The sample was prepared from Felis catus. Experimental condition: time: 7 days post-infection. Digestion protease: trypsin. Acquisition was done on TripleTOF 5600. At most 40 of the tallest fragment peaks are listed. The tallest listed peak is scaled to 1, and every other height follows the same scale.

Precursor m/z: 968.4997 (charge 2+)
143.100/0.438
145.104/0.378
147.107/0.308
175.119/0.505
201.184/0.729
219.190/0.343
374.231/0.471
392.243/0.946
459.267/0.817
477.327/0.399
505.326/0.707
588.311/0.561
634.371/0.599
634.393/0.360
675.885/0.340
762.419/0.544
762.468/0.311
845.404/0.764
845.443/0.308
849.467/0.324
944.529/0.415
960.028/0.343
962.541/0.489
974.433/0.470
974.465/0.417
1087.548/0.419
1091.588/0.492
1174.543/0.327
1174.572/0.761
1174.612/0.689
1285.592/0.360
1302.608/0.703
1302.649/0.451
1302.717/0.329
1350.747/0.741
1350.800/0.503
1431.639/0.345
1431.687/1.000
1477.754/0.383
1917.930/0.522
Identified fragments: 175.119 is y1, 392.243 is b1, 459.267 is y4, 477.327 is a2, 505.326 is b2, 588.311 is y5, 634.371 is b3, 762.419 is b4, 845.404 is y7, 849.467 is b5, 944.529 is b6-H2O, 962.541 is b6, 974.465 is y8, 1087.548 is y9, 1091.588 is b7, 1174.572 is y10, 1285.592 is y11-NH3, 1302.649 is y11, 1431.687 is y12, 1477.754 is b10
ID: [+304.2054]-SIEQSIEQEEGLNR
Conf.: 99%
Formula: C73[13C]7H134N23[15N]O31; Calculated monoisotopic mass: 1934.9852 Da; Mass error: -0.2 ppm; Matched intensity: 56%; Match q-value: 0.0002; Protein: Syntaxin-1A (STX1A, A0ABI8A742); Organism: Felis catus; Order taken from the database: Q8-E9, G11-N13